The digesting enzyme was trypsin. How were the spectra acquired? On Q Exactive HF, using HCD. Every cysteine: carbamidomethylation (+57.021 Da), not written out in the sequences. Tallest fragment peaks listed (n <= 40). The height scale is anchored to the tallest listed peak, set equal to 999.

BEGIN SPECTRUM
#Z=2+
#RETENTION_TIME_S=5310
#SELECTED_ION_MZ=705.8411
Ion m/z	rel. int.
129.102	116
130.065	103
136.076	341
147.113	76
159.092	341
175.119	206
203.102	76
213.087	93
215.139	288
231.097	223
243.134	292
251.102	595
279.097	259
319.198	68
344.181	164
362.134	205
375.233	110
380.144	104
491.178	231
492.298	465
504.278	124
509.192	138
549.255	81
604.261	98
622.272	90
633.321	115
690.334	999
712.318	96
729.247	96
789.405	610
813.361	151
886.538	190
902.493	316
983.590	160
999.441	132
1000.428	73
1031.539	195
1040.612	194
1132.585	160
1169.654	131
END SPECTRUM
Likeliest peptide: DYTELVGEESLR
How sure: 0.99
Other possibilities: none
Modified residues: none; Calculated monoisotopic mass: 1409.6674 Da; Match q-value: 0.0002; Order not fixed by the main ion series: D1-Y2, S10-L11
Peak assignments: 136.076: Y immonium, 175.119: y1, 203.102: internal-TE-CO, 213.087: internal-TE-H2O, 215.139: internal-EL-CO, 231.097: internal-TE, 243.134: internal-EL, 251.102: a2, 279.097: b2, 344.181: internal-TEL, 362.134: b3-H2O, 375.233: y3, 380.144: b3, 491.178: b4-H2O, 504.278: y4, 509.192: b4, 604.261: b5-H2O, 622.272: b5, 633.321: y5, 690.334: y6, 789.405: y7, 902.493: y8, 1031.539: y9, 1132.585: y10